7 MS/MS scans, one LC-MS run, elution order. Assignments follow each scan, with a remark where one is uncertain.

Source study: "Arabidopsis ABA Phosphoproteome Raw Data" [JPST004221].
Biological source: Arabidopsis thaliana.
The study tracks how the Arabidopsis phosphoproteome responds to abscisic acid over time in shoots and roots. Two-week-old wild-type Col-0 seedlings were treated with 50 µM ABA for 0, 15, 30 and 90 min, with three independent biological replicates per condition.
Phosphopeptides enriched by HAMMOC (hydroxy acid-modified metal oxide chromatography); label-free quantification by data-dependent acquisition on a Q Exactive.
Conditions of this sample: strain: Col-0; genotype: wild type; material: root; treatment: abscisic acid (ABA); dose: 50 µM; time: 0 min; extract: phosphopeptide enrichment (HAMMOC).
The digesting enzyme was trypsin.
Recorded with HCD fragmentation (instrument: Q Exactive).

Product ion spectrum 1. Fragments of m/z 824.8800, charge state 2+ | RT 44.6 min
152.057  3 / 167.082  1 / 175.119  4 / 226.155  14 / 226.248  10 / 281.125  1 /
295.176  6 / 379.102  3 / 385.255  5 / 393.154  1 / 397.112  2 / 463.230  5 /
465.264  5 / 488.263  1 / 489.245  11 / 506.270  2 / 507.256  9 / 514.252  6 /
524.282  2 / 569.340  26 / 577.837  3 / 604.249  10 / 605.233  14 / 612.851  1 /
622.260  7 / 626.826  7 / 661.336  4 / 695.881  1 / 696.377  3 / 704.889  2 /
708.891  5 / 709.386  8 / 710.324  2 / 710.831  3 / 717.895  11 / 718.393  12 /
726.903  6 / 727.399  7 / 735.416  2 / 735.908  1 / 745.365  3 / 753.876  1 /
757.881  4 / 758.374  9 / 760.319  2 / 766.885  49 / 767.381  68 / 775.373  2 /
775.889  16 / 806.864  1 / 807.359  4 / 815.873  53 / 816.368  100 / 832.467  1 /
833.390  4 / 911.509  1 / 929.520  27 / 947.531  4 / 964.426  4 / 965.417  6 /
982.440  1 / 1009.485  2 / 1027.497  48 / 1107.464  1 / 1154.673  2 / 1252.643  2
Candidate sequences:
- QTS[Phospho]PKPPPS[Phospho]PSPLR, almost certain, 98%
Mods: phosphorylation on S3 and phosphorylation on S9; Calculated mass: 1647.7423 Da; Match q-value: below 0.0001
Ions assigned:
mz,ion
175.119,y1
385.255,y3
569.340,y5
833.390,y7
1027.497,y9
514.252,y9²⁺
1252.643,y11
626.826,y11²⁺
710.324,y12²⁺
397.112,b3
622.260,b5
816.368,b7
735.416,y7-H3PO4
832.467,y8-H3PO4
929.520,y9-H3PO4
1009.485,y9-H2O
465.264,y9-H3PO4²⁺
1154.673,y11-H3PO4
577.837,y11-H3PO4²⁺
661.336,y12-H3PO4²⁺
379.102,b3-H2O
524.282,b5-H3PO4
604.249,b5-H2O
605.233,b5-NH3
718.393,b7-H3PO4
982.440,b9-H3PO4
775.889,precursor-H3PO4²⁺
815.873,precursor-H2O²⁺
226.155,PK internal
393.154,S[Phospho]PK internal
710.831,y12²⁺+i

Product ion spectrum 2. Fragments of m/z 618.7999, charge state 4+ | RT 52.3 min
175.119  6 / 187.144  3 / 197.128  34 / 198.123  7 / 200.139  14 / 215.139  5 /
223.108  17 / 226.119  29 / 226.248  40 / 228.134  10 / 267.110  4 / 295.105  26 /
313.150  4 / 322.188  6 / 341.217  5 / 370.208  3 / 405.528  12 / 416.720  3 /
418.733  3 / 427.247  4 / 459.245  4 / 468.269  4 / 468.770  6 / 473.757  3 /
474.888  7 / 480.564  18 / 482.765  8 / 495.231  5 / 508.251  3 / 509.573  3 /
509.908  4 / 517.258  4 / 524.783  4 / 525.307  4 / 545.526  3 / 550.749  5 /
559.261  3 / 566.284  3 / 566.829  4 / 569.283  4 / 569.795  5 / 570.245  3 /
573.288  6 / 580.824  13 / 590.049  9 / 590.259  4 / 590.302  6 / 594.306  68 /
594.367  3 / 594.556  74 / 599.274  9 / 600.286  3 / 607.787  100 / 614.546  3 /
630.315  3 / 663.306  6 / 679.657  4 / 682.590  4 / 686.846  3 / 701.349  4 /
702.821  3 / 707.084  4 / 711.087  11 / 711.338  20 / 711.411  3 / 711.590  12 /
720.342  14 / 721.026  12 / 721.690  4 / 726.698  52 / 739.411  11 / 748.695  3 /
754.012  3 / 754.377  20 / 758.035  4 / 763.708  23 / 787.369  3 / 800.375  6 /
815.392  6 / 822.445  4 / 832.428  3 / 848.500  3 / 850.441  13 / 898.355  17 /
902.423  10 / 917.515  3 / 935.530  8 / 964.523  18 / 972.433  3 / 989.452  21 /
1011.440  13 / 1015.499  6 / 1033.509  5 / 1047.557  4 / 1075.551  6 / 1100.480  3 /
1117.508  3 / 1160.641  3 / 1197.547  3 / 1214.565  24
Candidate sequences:
- LTPTRPS[Phospho]LSPQPQSSNQNHFR, about even, 55%
- LT[Phospho]PTRPSLSPQPQSSNQNHFR, less likely, 30%
- LTPT[Phospho]RPSLSPQPQSSNQNHFR, less likely, 5%
- LTPTRPSLS[Phospho]PQPQSSNQNHFR, less likely, 5%
The site of the modification is ambiguous.
Ions assigned, assuming the first:
mz,ion
175.119,y1
322.188,y2
459.245,y3
573.288,y4
701.349,y5
815.392,y6
902.423,y7
989.452,y8
495.231,y8²⁺
1117.508,y9
559.261,y9²⁺
1214.565,y10
607.787,y10²⁺
405.528,y10³⁺
720.342,y12²⁺
480.564,y12³⁺
509.573,y13³⁺
215.139,b2
1033.509,b9
517.258,b9²⁺
972.433,y8-NH3
1100.480,y9-NH3
550.749,y9-NH3²⁺
1197.547,y10-NH3
599.274,y10-NH3²⁺
663.306,y11-NH3²⁺
711.338,y12-H2O²⁺
197.128,b2-H2O
848.500,b8-H3PO4
935.530,b9-H3PO4
1015.499,b9-H2O
468.269,b9-H3PO4²⁺
508.251,b9-H2O²⁺
1160.641,b11-H3PO4
580.824,b11-H3PO4²⁺
187.144,a2
594.306,precursor-H3PO4⁴⁺
614.546,precursor-NH3⁴⁺
198.123,PQ-CO internal
226.119,PQ internal
313.150,SPQ internal
509.908,y13³⁺+i
594.556,precursor-H3PO4⁴⁺+i

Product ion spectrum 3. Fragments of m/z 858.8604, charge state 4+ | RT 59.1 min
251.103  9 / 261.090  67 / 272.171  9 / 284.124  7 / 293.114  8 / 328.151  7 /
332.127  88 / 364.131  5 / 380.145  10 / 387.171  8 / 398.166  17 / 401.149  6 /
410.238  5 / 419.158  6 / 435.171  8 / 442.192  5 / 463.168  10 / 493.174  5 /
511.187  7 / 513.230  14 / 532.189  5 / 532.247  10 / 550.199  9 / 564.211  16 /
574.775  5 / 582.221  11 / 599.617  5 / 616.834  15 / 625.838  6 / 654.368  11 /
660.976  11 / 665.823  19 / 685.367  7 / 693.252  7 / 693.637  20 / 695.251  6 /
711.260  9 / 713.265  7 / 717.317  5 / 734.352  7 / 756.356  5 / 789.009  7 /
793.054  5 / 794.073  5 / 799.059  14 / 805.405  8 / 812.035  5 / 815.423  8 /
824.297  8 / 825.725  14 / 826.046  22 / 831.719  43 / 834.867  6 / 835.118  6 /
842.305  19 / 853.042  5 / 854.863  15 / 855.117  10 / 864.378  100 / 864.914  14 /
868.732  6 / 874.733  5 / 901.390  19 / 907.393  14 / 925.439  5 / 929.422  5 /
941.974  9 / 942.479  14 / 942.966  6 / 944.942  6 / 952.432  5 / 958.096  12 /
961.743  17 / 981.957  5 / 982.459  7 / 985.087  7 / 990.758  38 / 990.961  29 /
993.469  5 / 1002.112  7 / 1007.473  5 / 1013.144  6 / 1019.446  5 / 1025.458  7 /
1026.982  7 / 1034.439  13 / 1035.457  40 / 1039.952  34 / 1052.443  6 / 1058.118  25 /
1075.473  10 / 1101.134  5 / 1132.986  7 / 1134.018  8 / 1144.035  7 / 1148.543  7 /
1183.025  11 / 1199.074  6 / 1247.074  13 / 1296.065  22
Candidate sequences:
- MEAMSYEPETNAPSS[Phospho]PYHPAGNRT[Phospho]PERPR, more likely than not, 80%
- MEAMSYEPETNAPS[Phospho]SPYHPAGNRT[Phospho]PERPR, less likely, 20%
The site of the modification is ambiguous.
Ions assigned, assuming the first:
mz,ion
272.171,y2
654.368,y5
665.823,y11²⁺
734.352,y12²⁺
1039.952,y17²⁺
693.637,y17³⁺
1075.473,y18²⁺
717.317,y18³⁺
1183.025,y20²⁺
789.009,y20³⁺
1296.065,y22²⁺
864.378,y22³⁺
907.393,y23³⁺
961.743,y24³⁺
990.758,y25³⁺
1034.439,y26³⁺
1058.118,y27³⁺
1101.134,y28³⁺
261.090,b2
332.127,b3
463.168,b4
550.199,b5
713.265,b6
842.305,b7
616.834,y11-H3PO4²⁺
685.367,y12-H3PO4²⁺
815.423,y14-H3PO4²⁺
990.961,y17-H3PO4²⁺
1134.018,y20-H3PO4²⁺
1247.074,y22-H3PO4²⁺
532.189,b5-H2O
695.251,b6-H2O
824.297,b7-H2O
435.171,a4
251.103,SY internal
293.114,YE internal
328.151,PET internal
380.145,SYE internal
419.158,EAMS internal
442.192,PETN internal
511.187,MSYE internal
513.230,PETNA internal

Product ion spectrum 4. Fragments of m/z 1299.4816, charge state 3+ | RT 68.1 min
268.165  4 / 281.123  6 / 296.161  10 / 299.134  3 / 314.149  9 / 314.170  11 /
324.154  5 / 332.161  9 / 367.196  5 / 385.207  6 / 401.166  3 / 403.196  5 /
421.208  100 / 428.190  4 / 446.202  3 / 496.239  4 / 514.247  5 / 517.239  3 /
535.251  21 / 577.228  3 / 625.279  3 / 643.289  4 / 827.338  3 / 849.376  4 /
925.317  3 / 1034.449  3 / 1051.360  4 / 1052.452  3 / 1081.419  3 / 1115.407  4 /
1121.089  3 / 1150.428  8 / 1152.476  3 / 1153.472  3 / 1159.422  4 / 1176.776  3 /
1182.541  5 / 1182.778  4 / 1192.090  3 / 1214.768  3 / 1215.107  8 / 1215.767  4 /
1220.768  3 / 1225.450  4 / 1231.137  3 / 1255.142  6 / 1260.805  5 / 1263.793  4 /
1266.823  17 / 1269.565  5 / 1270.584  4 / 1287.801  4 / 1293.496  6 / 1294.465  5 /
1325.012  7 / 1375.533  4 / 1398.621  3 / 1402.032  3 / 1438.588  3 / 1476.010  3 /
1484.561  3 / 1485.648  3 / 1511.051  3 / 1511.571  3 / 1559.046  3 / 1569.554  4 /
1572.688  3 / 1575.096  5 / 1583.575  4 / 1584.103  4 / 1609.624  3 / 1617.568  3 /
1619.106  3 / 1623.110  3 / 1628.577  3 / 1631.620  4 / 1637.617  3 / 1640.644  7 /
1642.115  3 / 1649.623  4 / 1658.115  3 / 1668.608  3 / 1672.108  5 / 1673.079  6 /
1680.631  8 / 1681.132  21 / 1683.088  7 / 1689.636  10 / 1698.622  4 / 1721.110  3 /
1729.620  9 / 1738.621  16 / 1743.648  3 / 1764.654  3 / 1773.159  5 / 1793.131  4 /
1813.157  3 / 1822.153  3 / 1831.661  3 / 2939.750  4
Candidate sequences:
- ELAAEES[Phospho]DGS[Phospho]VKEDDDDDEDSSESGKSEM[Oxidation]VNPSFA, highly likely, 90%
Mods: phosphorylation on S7, phosphorylation on S10 and oxidation on M29; Calculated mass: 3895.4188 Da; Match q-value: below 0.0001
Ions assigned:
mz,ion
324.154,y3
421.208,y4
535.251,y5
1182.541,y11
1269.565,y12
1398.621,y13
1485.648,y14
1572.688,y15
1081.419,y20²⁺
1325.012,y24²⁺
314.170,b3
385.207,b4
514.247,b5
643.289,b6
925.317,b8
1738.621,b31²⁺
403.196,y4-H2O
517.239,y5-H2O
1683.088,y30-H2O²⁺
296.161,b3-H2O
367.196,b4-H2O
496.239,b5-H2O
625.279,b6-H2O
827.338,b8-H3PO4
1051.360,b10-H3PO4
1150.428,b11-H3PO4
1637.617,b15-H3PO4
1673.079,b30-NH3²⁺
1689.636,b31-H3PO4²⁺
1729.620,b31-H2O²⁺
1822.153,b33-NH3²⁺
1266.823,precursor-H3PO4³⁺
1293.496,precursor-H2O³⁺
281.123,NPS-H2O internal
299.134,NPS internal
314.149,PSF-H2O internal
332.161,PSF internal
401.166,AAEE internal
446.202,NPSF internal

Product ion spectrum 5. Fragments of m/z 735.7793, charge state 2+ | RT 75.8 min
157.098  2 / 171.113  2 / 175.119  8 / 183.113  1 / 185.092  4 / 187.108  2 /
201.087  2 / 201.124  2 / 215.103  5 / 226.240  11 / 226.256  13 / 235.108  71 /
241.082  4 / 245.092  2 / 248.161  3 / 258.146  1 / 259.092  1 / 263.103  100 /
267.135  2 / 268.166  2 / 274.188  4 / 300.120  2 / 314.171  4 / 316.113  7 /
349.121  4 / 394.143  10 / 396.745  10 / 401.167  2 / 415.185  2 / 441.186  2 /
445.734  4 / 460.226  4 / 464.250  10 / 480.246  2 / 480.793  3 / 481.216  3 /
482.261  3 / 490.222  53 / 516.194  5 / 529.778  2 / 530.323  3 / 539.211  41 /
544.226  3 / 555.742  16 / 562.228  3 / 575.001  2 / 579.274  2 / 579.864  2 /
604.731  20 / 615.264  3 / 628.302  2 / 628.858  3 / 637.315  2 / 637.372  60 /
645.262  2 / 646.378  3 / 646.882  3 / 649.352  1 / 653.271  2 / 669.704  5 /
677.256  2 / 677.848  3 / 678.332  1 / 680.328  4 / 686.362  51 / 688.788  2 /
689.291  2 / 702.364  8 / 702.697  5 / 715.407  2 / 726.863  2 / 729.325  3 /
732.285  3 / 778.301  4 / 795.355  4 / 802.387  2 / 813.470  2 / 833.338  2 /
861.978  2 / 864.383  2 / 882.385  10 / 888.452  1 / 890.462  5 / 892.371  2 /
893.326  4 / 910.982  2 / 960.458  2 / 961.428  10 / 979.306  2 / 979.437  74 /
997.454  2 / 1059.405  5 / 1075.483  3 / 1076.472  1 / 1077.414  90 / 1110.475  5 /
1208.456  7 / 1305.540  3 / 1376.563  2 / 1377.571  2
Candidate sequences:
- DFMPSDTDFS[Phospho]TK, highly likely, 90%
- DFMPSDTDFST[Phospho]K, less likely, 10%
The site of the modification is ambiguous.
Mods: phosphorylation on S10; Calculated mass: 1469.5422 Da; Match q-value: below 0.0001
Ions assigned, assuming the first:
mz,ion
248.161,y2
562.228,y4
677.256,y5
778.301,y6
893.326,y7
1077.414,y9
539.211,y9²⁺
1208.456,y10
604.731,y10²⁺
263.103,b2
394.143,b3
464.250,y4-H3PO4
579.274,y5-H3PO4
680.328,y6-H3PO4
795.355,y7-H3PO4
882.385,y8-H3PO4
979.437,y9-H3PO4
1059.405,y9-H2O
490.222,y9-H3PO4²⁺
1110.475,y10-H3PO4
555.742,y10-H3PO4²⁺
245.092,b2-H2O
235.108,a2
157.098,PS-CO internal
185.092,PS internal
300.120,PSD internal
401.167,PSDT internal
516.194,PSDTD internal

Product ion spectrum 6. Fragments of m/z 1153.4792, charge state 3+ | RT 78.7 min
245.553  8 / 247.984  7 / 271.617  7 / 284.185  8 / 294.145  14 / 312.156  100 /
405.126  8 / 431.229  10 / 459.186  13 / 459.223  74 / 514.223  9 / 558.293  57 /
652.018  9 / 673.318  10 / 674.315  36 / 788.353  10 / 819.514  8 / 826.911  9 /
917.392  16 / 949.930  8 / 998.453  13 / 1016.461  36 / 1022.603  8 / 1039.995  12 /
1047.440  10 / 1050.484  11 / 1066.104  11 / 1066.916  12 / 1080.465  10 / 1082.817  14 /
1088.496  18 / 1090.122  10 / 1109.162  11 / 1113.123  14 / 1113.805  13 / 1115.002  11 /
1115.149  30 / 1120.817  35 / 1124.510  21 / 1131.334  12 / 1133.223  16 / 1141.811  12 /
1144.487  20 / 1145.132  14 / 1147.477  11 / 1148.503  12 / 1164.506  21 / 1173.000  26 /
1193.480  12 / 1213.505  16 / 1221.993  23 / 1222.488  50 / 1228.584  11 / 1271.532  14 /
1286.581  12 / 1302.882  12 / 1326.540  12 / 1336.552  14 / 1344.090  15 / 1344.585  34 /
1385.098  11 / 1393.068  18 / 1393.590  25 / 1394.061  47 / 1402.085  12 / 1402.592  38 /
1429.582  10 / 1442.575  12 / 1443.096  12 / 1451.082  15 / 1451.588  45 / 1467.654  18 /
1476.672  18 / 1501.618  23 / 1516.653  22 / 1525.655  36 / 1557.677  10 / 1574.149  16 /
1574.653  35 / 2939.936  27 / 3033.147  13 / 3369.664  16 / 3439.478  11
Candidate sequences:
- DPVFVDDEVGPVGS[Phospho]THGQTDS[Phospho]SNRQPANQASS, less likely, 20%
- DPVFVDDEVGPVGS[Phospho]THGQTDSS[Phospho]NRQPANQASS, less likely, 15%
- DPVFVDDEVGPVGSTHGQT[Phospho]DS[Phospho]SNRQPANQASS, less likely, 15%
- DPVFVDDEVGPVGST[Phospho]HGQTDS[Phospho]SNRQPANQASS, less likely, 10%
- something else, about even, 40%
The site of the modification is ambiguous.
Ions assigned, assuming the first:
mz,ion
674.315,y7
1326.540,y12
1066.916,y19²⁺
1193.480,y22²⁺
1221.993,y23²⁺
1271.532,y24²⁺
1451.082,y27²⁺
1574.149,y29²⁺
312.156,b3
459.223,b4
558.293,b5
673.318,b6
788.353,b7
917.392,b8
1016.461,b9
1393.068,b25²⁺
1228.584,y12-H3PO4
1144.487,y22-H3PO4²⁺
1173.000,y23-H3PO4²⁺
1344.585,y26-H3PO4²⁺
1402.085,y27-H3PO4²⁺
1442.575,y27-NH3²⁺
294.145,b3-H2O
998.453,b9-H2O
1344.090,b25-H3PO4²⁺
431.229,a4
1120.817,precursor-H3PO4³⁺
1147.477,precursor-H2O³⁺
1222.488,y23²⁺+i
1402.592,y27-H3PO4²⁺+i
1451.588,y27²⁺+i
1574.653,y29²⁺+i

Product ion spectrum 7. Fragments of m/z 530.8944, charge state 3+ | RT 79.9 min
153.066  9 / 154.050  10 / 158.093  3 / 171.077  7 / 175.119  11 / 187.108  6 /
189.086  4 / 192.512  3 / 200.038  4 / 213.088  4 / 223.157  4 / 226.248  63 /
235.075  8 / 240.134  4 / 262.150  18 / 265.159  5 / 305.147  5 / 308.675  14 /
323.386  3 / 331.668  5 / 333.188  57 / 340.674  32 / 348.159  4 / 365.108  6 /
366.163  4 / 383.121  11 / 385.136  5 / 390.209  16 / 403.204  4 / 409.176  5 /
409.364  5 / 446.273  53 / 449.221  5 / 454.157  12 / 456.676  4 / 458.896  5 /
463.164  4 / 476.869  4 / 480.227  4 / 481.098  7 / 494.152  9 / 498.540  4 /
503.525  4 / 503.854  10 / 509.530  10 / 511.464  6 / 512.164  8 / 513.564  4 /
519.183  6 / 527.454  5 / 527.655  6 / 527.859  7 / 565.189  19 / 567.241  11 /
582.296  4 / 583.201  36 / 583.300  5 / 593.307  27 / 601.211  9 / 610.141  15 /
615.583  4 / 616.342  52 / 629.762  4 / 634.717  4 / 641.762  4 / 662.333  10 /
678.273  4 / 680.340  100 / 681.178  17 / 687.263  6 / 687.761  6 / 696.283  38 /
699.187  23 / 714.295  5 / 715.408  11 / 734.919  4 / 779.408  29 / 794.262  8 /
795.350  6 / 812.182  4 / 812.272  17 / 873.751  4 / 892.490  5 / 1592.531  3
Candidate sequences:
- ES[Phospho]SDEALVSM[Oxidation]LASR, about even, 60%
- ESS[Phospho]DEALVSM[Oxidation]LASR, about even, 40%
The site of the modification is ambiguous.
Ions assigned, assuming the first:
mz,ion
175.119,y1
262.150,y2
333.188,y3
446.273,y4
593.307,y5
680.340,y6
340.674,y6²⁺
779.408,y7
390.209,y7²⁺
892.490,y8
403.204,y11³⁺
699.187,b6
812.272,b7
158.093,y1-NH3
616.342,y6-CH4SO
662.333,y6-H2O
308.675,y6-CH4SO²⁺
331.668,y6-H2O²⁺
715.408,y7-CH4SO
481.098,b4-H2O
610.141,b5-H2O
601.211,b6-H3PO4
681.178,b6-H2O
714.295,b7-H3PO4
794.262,b7-H2O
187.108,VS internal
235.075,SM[Oxidation] internal
348.159,SM[Oxidation]L internal